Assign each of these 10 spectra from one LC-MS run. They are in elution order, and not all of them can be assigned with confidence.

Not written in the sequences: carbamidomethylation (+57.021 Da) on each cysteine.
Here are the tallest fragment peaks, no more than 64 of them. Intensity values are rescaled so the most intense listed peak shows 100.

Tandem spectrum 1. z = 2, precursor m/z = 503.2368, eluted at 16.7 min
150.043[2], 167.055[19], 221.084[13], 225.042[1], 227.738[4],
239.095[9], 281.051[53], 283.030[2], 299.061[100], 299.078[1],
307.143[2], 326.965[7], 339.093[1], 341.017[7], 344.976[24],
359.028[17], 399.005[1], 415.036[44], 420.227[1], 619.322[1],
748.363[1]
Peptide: EQEAQICK
Probability correct: 90%
Explained intensity: 2%
Fragment ions:
307.143  y2
420.227  y3
619.322  y5
748.363  y6

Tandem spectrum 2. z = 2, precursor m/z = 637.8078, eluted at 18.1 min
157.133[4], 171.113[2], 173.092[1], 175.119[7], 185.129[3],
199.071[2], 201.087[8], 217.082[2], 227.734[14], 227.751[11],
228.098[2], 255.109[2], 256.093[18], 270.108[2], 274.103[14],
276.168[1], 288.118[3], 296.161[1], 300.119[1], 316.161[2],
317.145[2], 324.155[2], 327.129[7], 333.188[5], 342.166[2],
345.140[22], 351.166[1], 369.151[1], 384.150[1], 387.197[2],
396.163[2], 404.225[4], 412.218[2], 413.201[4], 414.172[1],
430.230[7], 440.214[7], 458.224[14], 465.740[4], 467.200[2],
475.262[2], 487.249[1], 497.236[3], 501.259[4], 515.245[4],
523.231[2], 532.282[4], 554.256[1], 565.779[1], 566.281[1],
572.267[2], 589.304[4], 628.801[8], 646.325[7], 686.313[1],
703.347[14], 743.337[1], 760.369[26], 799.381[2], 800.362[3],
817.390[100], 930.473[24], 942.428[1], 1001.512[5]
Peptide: GSEALGGGGGGAAGTR
Probability correct: 99%
Explained intensity: 87%
Fragment ions:
175.119  y1
276.168  y2
333.188  y3
404.225  y4
475.262  y5
532.282  y6
589.304  y7
646.325  y8
703.347  y9
760.369  y10
817.390  y11
930.473  y12
465.740  y12^2
1001.512  y13
501.259  y13^2
565.779  y14^2
274.103  b3
345.140  b4
458.224  b5
515.245  b6
572.267  b7
686.313  b9
743.337  b10
942.428  b13
316.161  y3-NH3
387.197  y4-NH3
799.381  y11-H2O
256.093  b3-H2O
327.129  b4-H2O
440.214  b5-H2O
497.236  b6-H2O
554.256  b7-H2O
317.145  a4
430.230  a5
487.249  a6
628.801  precursor-H2O^2
157.133  internal AL-CO
171.113  internal LG
173.092  internal EA-CO
185.129  internal AL
199.071  internal SE-H2O
201.087  internal EA
217.082  internal SE
270.108  internal SEA-H2O
288.118  internal SEA
566.281  y14^2+i

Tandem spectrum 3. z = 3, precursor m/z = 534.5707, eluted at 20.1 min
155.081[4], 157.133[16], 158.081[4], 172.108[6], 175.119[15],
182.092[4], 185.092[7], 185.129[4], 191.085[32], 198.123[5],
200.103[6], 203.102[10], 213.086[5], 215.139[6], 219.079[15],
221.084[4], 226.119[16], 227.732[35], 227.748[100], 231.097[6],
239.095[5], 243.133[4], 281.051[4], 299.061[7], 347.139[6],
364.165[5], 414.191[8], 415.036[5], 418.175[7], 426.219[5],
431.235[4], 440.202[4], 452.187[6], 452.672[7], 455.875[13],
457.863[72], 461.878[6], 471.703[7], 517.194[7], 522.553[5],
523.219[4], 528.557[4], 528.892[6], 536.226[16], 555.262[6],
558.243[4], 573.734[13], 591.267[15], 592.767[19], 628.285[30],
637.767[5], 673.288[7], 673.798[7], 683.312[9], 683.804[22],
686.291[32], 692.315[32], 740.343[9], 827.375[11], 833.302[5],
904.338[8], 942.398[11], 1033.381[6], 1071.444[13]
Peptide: SMQAIEDSGQENHR
Probability correct: 99%
Explained intensity: 35%
Fragment ions:
175.119  y1
426.219  y3
555.262  y4
740.343  y6
827.375  y7
414.191  y7^2
942.398  y8
471.703  y8^2
1071.444  y9
536.226  y9^2
592.767  y10^2
628.285  y11^2
692.315  y12^2
461.878  y12^3
219.079  b2
347.139  b3
418.175  b4
683.804  y12-NH3^2
191.085  a2
528.892  precursor-NH3^3

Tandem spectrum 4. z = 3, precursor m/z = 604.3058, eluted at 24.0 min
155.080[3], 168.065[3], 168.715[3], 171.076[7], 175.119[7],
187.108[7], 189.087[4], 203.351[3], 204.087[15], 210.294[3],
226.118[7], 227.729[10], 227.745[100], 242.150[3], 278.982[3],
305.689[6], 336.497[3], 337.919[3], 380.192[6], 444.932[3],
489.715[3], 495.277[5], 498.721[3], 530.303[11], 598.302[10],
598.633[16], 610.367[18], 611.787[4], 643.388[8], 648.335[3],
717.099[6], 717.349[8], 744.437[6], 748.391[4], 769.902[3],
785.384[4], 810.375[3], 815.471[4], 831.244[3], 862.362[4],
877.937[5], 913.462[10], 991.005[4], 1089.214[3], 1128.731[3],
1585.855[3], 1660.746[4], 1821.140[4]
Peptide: LQSEHANSEATINQLR
Probability correct: 90%
Explained intensity: 21%
Fragment ions:
175.119  y1
530.303  y4
643.388  y5
744.437  y6
815.471  y7
785.384  y14^2
242.150  b2
498.721  b9^2
489.715  b9-H2O^2
598.302  precursor-H2O^3
598.633  precursor-NH3^3

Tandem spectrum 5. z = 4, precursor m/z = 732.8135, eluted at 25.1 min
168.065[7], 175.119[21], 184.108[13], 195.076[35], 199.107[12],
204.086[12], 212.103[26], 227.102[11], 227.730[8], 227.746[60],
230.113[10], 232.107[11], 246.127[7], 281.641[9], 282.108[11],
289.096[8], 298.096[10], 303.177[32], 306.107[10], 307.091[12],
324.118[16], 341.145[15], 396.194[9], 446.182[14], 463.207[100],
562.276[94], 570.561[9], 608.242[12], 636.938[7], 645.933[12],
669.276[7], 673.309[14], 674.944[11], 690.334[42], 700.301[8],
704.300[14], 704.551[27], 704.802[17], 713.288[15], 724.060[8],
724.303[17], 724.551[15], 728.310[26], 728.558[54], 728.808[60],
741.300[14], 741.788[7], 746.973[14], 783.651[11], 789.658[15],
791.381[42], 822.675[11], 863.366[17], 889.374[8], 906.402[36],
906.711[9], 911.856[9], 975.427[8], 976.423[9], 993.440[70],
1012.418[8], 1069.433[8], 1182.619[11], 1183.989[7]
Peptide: NPESGSIEVEHCHGECISDTQVCGAR
Probability correct: 90%
Explained intensity: 79%
Fragment ions:
175.119  y1
303.177  y3
463.207  y4
232.107  y4^2
562.276  y5
281.641  y5^2
690.334  y6
791.381  y7
396.194  y7^2
906.402  y8
993.440  y9
863.366  y23^3
704.300  y25^4
212.103  b2
341.145  b3
911.856  b16^2
608.242  b16^3
645.933  b17^3
674.944  b18^3
1069.433  b19^2
713.288  b19^3
746.973  b20^3
1183.989  b21^2
789.658  b21^3
822.675  b22^3
446.182  y4-NH3
673.309  y6-NH3
889.374  y8-NH3
975.427  y9-H2O
976.423  y9-NH3
195.076  b2-NH3
324.118  b3-NH3
184.108  a2
728.310  precursor-H2O^4
728.558  precursor-NH3^4
199.107  internal PE-CO
227.102  internal PE
230.113  internal TQ
289.096  internal CGA
298.096  internal HC
704.551  y25^4+i
704.802  y25^4+2i
728.808  precursor-NH3^4+i

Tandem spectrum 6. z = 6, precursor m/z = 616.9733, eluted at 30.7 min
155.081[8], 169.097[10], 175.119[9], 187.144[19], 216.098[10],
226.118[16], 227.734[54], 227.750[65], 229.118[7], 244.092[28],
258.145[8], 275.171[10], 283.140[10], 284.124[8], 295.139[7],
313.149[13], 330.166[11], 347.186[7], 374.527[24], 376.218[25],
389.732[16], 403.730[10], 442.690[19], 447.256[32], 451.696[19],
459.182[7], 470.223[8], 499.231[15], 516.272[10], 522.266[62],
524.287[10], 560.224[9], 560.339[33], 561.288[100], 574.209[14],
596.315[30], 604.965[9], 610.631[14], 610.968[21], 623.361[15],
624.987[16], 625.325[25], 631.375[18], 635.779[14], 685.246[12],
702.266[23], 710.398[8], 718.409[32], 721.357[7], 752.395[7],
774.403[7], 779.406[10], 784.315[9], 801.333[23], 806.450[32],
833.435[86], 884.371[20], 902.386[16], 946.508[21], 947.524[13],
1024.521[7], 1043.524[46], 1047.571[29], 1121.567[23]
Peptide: GSPGSIQGTTCPGTQLGPQPAASPSQLPADQSPHTLR
Probability correct: 60%
Fragment ions:
175.119  y1
623.361  y5
710.398  y6
1024.521  y9
1121.567  y10
561.288  y10^2
374.527  y10^3
516.272  y14^3
624.987  y18^3
347.186  y6-NH3^2
625.325  y18^3+i

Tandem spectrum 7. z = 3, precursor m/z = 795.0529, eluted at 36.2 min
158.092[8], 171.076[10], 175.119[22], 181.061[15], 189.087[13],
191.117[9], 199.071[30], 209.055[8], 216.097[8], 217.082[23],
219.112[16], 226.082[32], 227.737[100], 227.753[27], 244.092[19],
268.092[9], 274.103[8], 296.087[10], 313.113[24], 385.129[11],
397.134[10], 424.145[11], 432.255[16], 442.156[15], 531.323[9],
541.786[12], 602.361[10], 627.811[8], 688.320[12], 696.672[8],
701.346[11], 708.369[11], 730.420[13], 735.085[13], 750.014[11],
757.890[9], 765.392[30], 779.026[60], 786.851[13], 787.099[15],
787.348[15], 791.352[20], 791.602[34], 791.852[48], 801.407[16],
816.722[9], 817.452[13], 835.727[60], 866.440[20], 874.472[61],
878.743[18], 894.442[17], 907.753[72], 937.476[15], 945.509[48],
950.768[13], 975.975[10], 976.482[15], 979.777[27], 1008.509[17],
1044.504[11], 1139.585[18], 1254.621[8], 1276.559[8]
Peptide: AFVEVNEEGTEAVAATGSTITMR
Probability correct: 90%
Explained intensity: 12%
Fragment ions:
175.119  y1
708.369  y6
765.392  y7
866.440  y8
937.476  y9
1008.509  y10
219.112  b2
1276.559  b12
158.092  y1-NH3
191.117  a2
Another precursor seems to contribute: ENSESEGISCHYWSLFDGHAGSGAAVVASR [z=4] - b2 244.092, y4 432.255, y5 531.323, y6 602.361, y8 730.420, y9 817.452, y10 874.472, y11 945.509, y13 1139.585, y14 1254.621

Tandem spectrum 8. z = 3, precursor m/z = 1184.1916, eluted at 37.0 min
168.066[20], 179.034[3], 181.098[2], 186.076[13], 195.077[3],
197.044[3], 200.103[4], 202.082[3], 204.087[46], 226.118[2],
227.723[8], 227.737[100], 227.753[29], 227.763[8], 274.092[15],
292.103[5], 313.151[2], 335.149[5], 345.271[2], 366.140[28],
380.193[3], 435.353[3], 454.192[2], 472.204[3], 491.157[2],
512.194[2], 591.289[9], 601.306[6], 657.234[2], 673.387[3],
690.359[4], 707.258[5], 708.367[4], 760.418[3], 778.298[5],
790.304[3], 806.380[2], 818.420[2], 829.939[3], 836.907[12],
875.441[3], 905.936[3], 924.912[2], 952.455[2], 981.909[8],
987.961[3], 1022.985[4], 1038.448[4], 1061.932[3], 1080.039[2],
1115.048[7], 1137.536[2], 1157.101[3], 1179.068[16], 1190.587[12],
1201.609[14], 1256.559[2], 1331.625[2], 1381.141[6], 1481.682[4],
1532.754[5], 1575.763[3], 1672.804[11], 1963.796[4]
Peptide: NSECVAEPIQAYIIPSGDAHQSEYIAPCDCR
Probability correct: 90%
Explained intensity: 8%
Fragment ions:
335.149  y2
707.258  y5
778.298  y6
981.909  y17^2
1038.448  y18^2
1381.141  y24^2
202.082  b2
491.157  b4
790.304  b7

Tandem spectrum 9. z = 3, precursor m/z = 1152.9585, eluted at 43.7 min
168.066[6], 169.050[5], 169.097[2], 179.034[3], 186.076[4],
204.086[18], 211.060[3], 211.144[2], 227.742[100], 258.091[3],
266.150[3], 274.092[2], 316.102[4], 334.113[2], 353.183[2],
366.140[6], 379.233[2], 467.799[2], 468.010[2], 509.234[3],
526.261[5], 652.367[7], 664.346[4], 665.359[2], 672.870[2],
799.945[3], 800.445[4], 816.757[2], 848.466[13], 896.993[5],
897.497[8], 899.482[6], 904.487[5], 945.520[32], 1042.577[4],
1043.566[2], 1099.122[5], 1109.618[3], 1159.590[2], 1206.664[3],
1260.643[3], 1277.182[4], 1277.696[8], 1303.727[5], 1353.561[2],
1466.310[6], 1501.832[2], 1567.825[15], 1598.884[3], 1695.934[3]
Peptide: GNPSAVPAPIPCVPPLPPPPPTPPPLPPASALSEK
Probability correct: 90%
Explained intensity: 45%
Fragment ions:
899.482  y9
1109.618  y11
1206.664  y12
1303.727  y13
652.367  y13^2
1501.832  y15
1598.884  y16
799.945  y16^2
1695.934  y17
848.466  y17^2
896.993  y18^2
945.520  y19^2
1099.122  y22^2
1277.182  y25^2
1466.310  y29^2
526.261  b6
904.487  b10
1260.643  b13
1567.825  b16
509.234  b6-NH3
266.150  internal PAP
353.183  internal PPAS
379.233  internal PAPI
664.346  internal PIPCVP
800.445  y16^2+i
897.497  y18^2+i

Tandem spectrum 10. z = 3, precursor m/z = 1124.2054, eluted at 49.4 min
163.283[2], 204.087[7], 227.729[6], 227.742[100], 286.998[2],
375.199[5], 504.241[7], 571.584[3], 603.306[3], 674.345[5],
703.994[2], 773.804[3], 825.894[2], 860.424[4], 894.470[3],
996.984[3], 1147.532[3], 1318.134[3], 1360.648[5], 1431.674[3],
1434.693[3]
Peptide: VNFGQSTDLNAFVGAVSMTAADSNLWAVEGGNK
Probability correct: 90%
Explained intensity: 20%
Fragment ions:
375.199  y4
504.241  y5
603.306  y6
674.345  y7
860.424  y8
1360.648  y13
1431.674  y14
1147.532  b11

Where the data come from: Proteins were subjected to digestion with trypsin. Fragmentation was carried out by HCD.